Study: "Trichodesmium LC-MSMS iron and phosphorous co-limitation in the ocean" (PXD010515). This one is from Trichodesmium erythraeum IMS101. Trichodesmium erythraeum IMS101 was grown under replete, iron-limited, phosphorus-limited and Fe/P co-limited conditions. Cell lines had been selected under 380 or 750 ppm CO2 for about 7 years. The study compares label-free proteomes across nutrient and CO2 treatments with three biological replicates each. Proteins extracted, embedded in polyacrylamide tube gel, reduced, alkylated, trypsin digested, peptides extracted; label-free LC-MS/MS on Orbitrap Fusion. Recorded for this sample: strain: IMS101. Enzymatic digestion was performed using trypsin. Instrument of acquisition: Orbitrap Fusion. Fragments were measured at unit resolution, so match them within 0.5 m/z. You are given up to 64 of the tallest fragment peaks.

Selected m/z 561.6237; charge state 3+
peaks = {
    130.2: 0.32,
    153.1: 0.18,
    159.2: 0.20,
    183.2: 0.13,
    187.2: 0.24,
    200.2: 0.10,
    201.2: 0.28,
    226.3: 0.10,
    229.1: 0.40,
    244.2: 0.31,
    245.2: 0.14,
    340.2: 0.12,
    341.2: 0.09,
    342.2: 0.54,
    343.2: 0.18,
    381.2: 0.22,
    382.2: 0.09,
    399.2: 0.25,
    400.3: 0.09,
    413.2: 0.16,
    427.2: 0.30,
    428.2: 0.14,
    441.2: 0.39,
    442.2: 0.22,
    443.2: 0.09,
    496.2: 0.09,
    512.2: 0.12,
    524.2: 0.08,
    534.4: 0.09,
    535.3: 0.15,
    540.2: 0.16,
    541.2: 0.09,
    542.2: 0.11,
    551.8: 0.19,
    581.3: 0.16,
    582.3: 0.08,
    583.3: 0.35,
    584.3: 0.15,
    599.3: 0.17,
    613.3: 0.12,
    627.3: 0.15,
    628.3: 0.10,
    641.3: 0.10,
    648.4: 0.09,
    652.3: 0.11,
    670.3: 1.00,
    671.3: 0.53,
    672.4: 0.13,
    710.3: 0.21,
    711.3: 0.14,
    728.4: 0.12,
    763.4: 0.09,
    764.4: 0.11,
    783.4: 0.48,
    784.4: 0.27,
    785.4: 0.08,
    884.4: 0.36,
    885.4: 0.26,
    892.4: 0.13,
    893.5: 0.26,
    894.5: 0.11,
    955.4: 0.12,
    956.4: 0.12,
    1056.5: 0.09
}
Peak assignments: 244.2 y2+ +PK; 381.2 y3+ +H; 496.2 y4+ +D; 583.3 y5+ +S; 670.3 y6+ +S; 783.4 y7+ +L; 884.4 y8+ +T; 955.4 y9+ +A; 1056.5 y10+ +T; 229.1 b2+ +PM; 342.2 b3+ +I; 441.2 b4+ +V; 627.3 b5+ +W; 728.4 b6+ +T; 413.2 a4+; 599.3 a5+; 652.3 y6-H2O+ or b12++; 159.2 imm. W; 584.3 y5+ M+1; 784.4 y7+ M+1; 885.4 y8+ M+1
Suggested sequence: PMIVWTATLSSDHPK
Reliability: confident
PTMs: none | Calculated mass: 1681.8498 Da | Precursor error: -0.3 ppm | Share of listed intensity explained: 47% | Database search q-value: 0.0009 | Protein: Uncharacterized protein (Tery_2900, Q110K6) | Position in protein: 88-102 | Protein's organism: Trichodesmium erythraeum | Measured neutral mass: 1681.849 Da